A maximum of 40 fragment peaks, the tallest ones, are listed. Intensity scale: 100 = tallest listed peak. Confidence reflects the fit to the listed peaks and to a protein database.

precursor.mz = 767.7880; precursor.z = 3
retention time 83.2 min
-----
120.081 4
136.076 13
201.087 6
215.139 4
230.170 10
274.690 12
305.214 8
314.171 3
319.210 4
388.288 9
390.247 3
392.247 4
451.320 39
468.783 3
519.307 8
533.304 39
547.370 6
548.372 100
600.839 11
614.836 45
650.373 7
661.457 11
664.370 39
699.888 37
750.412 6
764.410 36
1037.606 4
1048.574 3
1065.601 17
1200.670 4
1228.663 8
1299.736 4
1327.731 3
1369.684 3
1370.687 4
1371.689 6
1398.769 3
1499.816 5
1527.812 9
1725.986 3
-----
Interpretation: [TMTpro]-RLSAFGEYVAEILPK[TMTpro], probability 99%
Theoretical neutral mass: 2300.3389 Da
Precursor error: +1.4 ppm
Bond coverage: 9 of 14
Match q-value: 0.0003
Order taken from the database: R1-G6
Peak assignments: 120.081 imm(F); 136.076 imm(Y); 201.087 internal-AE; 274.690 y2++; 305.214 whole tag; 314.171 internal-AEI; 451.320 y1+; 468.783 b6++; 533.304 b7++; 548.372 y2+; 614.836 b8++; 661.457 y3+; 664.370 b9++; 699.888 b10++; 764.410 b11++; 1037.606 a7+; 1048.574 b7-NH3+; 1065.601 b7+; 1200.670 a8+; 1228.663 b8+; 1299.736 a9+; 1327.731 b9+; 1398.769 b10+; 1499.816 a11+; 1527.812 b11+

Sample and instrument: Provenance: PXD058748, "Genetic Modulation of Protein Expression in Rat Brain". Biological source: Rattus norvegicus. Proteolytic enzyme: trypsin. Fragmentation was carried out by HCD, with Orbitrap Fusion as the instrument.